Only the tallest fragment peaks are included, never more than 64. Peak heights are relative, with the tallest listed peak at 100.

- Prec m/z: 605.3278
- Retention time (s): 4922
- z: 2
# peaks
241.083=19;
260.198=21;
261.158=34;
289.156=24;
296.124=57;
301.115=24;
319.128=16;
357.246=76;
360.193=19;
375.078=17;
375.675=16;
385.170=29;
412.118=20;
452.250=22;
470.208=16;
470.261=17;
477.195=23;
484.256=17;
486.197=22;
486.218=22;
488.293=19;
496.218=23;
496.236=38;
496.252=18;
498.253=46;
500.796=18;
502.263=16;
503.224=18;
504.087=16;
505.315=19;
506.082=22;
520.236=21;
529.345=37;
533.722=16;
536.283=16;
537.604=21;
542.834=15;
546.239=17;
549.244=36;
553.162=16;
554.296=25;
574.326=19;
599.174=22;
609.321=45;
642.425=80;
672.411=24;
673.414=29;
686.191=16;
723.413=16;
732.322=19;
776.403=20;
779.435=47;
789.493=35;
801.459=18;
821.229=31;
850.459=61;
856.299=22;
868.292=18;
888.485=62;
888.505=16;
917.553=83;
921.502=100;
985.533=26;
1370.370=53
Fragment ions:
y2+: 260.198
y3+: 357.246
y4+: 488.293
b5-H2O+: 520.236
y6+: 672.411
y7+: 801.459
y8+: 888.485
y9+: 985.533
Likeliest peptide: (pyro)-QLPSEALMPLK (prob. 90%)
Modified residues: cyclisation to pyroglutamate on the N-terminus
Molecular formula: C55H92N12O16S
Monoisotopic mass: 1208.6475 Da
Precursor error: -5.3 ppm
Explained intensity: 14%
Bonds covered: 7 of 10
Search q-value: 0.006

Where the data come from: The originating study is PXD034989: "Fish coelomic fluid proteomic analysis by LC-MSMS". The peptides come from proteins digested with trypsin. MS used: timsTOF Pro.